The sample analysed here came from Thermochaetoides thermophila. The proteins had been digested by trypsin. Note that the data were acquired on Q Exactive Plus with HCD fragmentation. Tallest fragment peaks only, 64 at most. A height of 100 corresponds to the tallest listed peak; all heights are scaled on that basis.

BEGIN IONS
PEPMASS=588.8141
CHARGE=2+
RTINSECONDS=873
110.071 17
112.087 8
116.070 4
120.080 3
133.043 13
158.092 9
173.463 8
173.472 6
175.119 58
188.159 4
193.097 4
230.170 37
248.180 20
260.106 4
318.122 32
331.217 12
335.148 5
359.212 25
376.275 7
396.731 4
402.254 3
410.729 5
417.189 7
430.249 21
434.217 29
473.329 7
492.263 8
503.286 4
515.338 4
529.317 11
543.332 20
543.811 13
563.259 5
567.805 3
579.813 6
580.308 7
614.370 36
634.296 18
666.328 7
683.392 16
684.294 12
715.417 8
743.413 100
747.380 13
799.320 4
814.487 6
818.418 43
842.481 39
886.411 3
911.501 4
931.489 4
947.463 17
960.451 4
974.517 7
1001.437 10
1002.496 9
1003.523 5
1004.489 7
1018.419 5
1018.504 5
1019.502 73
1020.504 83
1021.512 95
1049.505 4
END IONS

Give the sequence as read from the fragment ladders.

The precursor sits at m/z 588.8141 with charge 2+, so the neutral mass is 1175.614 Da.

y ions read from the C-terminal end; the starting point is water plus a proton (19.018):
y1 175.119: +156.101 = R
y2 335.148: +160.029 = C(+57.02)
y3 434.217: +99.069 = V
y4 563.259: +129.042 = E
y5 634.296: +71.037 = A
y6 747.380: +113.084 = L/I
y7 818.418: +71.038 = A
Gap from the last y ion to MH+: 358.20 = E with the terminal +229.16

b ladder (N-terminus first), start = proton (1.007):
b1 359.212: +358.205 = E with the terminal +229.16
b2 430.249: +71.037 = A
b3 543.332: +113.083 = L/I
b4 614.370: +71.038 = A
b5 743.413: +129.043 = E
b6 842.481: +99.068 = V
From the final b ion to the whole peptide (MH+ minus water): 316.13 = a gap consistent with C(+57.02) + R

(+229.16)-EALAEVC(+57.02)R matches; calculated mass 1175.617 Da. The masses do not tell L from I, so that choice is not read from the ladders.

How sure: 99%
Annotated peaks:
mz,ion
175.119,y1
335.148,y2
434.217,y3
563.259,y4
634.296,y5
747.380,y6
818.418,y7
359.212,b1
430.249,b2
543.332,b3
614.370,b4
743.413,b5
842.481,b6
158.092,y1-NH3
318.122,y2-NH3
417.189,y3-NH3
331.217,a1
402.254,a2
515.338,a3
715.417,a5
814.487,a6
579.813,precursor-H2O++
260.106,int VC(+57.02)
112.087,R-NH3 immonium
133.043,C(cam) immonium
230.170,whole tag